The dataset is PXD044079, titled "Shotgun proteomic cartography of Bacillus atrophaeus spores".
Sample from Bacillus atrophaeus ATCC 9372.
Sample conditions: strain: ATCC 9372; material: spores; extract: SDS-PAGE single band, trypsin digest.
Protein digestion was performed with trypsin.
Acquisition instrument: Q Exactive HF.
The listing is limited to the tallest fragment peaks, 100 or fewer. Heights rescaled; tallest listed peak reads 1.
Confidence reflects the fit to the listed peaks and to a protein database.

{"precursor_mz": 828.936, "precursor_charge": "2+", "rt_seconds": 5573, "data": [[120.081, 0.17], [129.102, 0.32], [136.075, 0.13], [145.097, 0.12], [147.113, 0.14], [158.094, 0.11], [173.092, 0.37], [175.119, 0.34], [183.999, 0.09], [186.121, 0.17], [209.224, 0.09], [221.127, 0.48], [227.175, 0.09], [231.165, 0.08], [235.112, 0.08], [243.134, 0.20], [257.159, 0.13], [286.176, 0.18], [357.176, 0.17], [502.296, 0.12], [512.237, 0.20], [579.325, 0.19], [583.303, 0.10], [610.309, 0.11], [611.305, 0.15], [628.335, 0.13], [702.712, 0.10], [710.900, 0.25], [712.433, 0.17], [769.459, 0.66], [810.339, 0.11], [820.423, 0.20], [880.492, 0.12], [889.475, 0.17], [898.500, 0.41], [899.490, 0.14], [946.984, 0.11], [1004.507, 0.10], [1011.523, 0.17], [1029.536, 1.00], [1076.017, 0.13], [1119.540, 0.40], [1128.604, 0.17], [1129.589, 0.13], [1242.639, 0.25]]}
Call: TALENVMEGPIQVQK, very strong
Modified residues: none | Monoisotopic mass: 1655.8553 Da | Intensity explained: 59% | Backbone bonds with an ion: 10 of 14 | Protein's organism: Bacillus atrophaeus | Precursor neutral mass: 1655.857 Da | Order not fixed by the main ion series: T1-A2, P10-I11, Q12-Q14
Ion assignments: 129.102 y1-H2O, 145.097 a2, 147.113 y1, 173.092 b2, 243.134 int(LE), 257.159 y2-H2O, 286.176 b3, 357.176 int(LEN), 502.296 y4, 512.237 b5-NH3, 610.309 b6-H2O, 611.305 b6-NH3, 628.335 b6, 712.433 y6, 769.459 y7, 820.423 precursor-NH3 2+, 880.492 y8-H2O, 898.500 y8, 1011.523 y9-H2O, 1029.536 y9, 1128.604 y10, 1242.639 y11